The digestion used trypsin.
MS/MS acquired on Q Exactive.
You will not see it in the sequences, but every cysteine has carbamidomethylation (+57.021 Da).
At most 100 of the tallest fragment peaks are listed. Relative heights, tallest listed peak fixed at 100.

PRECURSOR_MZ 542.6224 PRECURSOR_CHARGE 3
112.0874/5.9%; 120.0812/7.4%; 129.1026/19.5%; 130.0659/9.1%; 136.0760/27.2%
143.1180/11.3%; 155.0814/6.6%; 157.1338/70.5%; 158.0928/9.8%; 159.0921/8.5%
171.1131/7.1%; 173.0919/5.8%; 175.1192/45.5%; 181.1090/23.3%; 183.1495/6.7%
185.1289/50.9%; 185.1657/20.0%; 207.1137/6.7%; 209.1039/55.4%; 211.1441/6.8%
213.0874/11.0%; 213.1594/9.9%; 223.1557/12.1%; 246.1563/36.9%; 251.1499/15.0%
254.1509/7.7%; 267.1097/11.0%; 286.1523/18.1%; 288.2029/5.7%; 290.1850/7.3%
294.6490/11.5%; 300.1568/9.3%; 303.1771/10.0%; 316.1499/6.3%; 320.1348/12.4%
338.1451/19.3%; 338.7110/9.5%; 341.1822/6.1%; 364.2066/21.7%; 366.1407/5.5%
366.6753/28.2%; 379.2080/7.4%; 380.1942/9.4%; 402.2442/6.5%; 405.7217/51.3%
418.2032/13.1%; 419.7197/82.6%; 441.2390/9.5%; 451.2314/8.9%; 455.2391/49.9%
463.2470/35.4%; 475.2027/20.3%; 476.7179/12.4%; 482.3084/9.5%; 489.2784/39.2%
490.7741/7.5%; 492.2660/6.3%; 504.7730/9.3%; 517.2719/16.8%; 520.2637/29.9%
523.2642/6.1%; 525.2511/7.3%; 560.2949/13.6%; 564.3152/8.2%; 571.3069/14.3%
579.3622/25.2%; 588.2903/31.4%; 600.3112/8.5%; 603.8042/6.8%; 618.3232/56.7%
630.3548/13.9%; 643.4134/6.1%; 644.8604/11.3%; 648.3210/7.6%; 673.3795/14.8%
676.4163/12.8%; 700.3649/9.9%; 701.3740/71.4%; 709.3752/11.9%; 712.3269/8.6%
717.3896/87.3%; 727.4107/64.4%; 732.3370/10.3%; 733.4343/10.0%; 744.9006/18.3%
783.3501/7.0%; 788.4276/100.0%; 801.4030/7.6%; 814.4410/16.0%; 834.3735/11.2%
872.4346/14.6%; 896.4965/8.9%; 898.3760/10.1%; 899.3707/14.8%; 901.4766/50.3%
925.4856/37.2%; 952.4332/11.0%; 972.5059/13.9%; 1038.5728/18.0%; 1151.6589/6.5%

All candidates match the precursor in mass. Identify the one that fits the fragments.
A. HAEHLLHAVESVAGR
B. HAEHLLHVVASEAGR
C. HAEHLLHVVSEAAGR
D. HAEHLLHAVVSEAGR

HAEHLLHAVESVAGR, listed as A.

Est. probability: 0.99
Marked peaks:
112.0874	R-NH3 immonium
143.1180	int AV-CO
158.0928	y_1-NH3
171.1131	int AV
175.1192	y_1
181.1090	a_2
209.1039	b_2
223.1557	int HL-CO
251.1499	int HL
267.1097	int EH
286.1523	y_3-NH3
294.6490	b_5^2
300.1568	int AVE
303.1771	y_3
316.1499	int VES
320.1348	b_3-H2O
338.1451	b_3
380.1942	int EHL
402.2442	y_4
419.7197	b_7^2
451.2314	int AEHL
455.2391	b_8^2
463.2470	y_9^2
475.2027	b_4
489.2784	y_5
504.7730	b_9^2
560.2949	b_10-H2O^2
588.2903	b_5
600.3112	y_6-H2O
603.8042	b_11-H2O^2
618.3232	y_6
644.8604	y_12^2
673.3795	a_6
700.3649	y_7-NH3
701.3740	b_6
709.3752	y_13^2
717.3896	y_7
744.9006	y_14^2
788.4276	y_8
925.4856	y_9
1038.5728	y_10
1151.6589	y_11